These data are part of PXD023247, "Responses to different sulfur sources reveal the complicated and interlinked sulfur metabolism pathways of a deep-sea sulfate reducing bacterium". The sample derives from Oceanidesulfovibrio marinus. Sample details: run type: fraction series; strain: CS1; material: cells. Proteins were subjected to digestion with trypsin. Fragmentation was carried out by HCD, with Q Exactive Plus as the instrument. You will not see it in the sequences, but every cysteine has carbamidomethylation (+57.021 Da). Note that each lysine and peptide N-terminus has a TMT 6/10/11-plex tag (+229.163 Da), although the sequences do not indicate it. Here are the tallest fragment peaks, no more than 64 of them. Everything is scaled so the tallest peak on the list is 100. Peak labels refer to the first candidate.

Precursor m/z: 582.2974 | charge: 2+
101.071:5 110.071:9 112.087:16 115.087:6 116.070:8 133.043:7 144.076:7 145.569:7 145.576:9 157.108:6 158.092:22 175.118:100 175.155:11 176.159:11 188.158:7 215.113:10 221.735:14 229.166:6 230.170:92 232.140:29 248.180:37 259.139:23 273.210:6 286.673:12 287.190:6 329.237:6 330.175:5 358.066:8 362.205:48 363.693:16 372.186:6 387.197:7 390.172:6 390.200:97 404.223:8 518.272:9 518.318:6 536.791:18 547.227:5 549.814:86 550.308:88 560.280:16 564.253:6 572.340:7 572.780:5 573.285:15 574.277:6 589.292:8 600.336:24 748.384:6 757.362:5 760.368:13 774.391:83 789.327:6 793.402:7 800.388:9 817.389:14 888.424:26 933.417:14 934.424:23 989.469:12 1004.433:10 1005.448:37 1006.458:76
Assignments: y(1) 175.118 | y(4) 404.223 | y(5) 564.253 | y(7) 774.391 | b(1) 390.200 | b(3) 600.336 | b(4) 760.368 | b(5) 817.389 | b(6) 888.424 | b(7) 989.469 | y(1)-H2O 157.108 | y(1)-NH3 158.092 | y(2)-NH3 259.139 | y(3)-NH3 330.175 | y(4)-NH3 387.197 | y(5)-NH3 547.227 | y(7)-NH3 757.362 | a(1) 362.205 | a(3) 572.340 | precursor-H2O²⁺ 573.285 | imm R-NH3 112.087 | imm C(cam) 133.043 | cleaved tag 230.170
Peptide candidates:
- CPICGATR (0.99)
Chemical formula: C44[13C]4H83N14[15N]O14S2; Matched intensity: 49%; Protein's organism: Oceanidesulfovibrio marinus; Measured neutral mass: 1162.580 Da; Order not shown by the fragments: P2-I3